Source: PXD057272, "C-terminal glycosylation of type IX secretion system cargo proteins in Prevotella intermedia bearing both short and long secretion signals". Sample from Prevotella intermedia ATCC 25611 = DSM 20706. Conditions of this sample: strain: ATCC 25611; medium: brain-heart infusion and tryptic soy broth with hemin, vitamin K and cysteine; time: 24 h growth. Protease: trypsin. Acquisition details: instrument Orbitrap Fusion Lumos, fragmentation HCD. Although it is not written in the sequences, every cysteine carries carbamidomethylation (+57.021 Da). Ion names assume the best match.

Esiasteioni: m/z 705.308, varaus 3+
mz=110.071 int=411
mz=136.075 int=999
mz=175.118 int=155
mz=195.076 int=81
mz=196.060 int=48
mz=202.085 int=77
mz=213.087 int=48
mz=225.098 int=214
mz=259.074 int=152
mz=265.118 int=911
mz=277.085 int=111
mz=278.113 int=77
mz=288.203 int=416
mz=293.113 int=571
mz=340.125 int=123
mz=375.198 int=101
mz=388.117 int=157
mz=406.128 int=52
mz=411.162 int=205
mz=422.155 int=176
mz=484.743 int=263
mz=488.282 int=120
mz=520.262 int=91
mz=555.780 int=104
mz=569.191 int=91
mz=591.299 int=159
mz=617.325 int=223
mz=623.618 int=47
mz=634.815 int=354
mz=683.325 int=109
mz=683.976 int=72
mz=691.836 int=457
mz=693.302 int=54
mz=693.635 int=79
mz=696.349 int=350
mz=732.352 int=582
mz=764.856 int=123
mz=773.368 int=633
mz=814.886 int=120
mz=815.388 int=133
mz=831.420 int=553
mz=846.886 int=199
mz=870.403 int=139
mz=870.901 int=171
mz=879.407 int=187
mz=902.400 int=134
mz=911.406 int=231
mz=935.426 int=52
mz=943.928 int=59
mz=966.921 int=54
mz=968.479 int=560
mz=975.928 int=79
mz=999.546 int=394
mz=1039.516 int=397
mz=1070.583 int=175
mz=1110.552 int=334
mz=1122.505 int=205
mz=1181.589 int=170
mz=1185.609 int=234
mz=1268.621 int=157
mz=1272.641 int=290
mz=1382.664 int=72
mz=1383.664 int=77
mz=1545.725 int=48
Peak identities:
- 110.071: imm(H)
- 136.075: imm(Y)
- 175.118: y1
- 259.074: int. EM[Oxidation]-18
- 265.118: a2
- 277.085: int. EM[Oxidation]
- 278.113: int. YN
- 293.113: b2
- 375.198: y3
- 388.117: int. EEM[Oxidation]-18
- 406.128: int. EEM[Oxidation]
- 422.155: b3
- 484.743: y8^2+
- 488.282: y4
- 520.262: y9^2+
- 555.780: y10^2+
- 569.191: b4
- 591.299: y11^2+
- 617.325: y5
- 634.815: y12^2+
- 683.325: y13-17^2+
- 683.976: precursor-64^3+
- 691.836: y13^2+
- 732.352: y6
- 764.856: y14-17^2+
- 773.368: y14^2+
- 814.886: y15-64^2+
- 815.388: y15-64^2+ isotope
- 831.420: y7
- 846.886: y15^2+
- 879.407: y16-64^2+
- 902.400: y16-18^2+
- 911.406: y16^2+
- 943.928: y17-64^2+
- 966.921: y17-18^2+
- 968.479: y8
- 975.928: y17^2+
- 1039.516: y9
- 1110.552: y10
- 1181.589: y11
- 1268.621: y12
- 1382.664: y13
- 1383.664: y13 isotope
- 1545.725: y14
Peptide matches:
  YEEM[Oxidation]YNSAAAHVDEIAER (0.99)
Modifications: oxidation on M4; Molecular formula: C89H132N24O34S; Residues the ladder does not order: A16-E17
Apparently also in the isolation window: HSDAPSAEVIDLR [z=2] - b2 225.098, y2 288.203, b3 340.125, b4 411.162, y9 999.546, y10 1070.583, b11 1122.505, y11 1185.609, y12 1272.641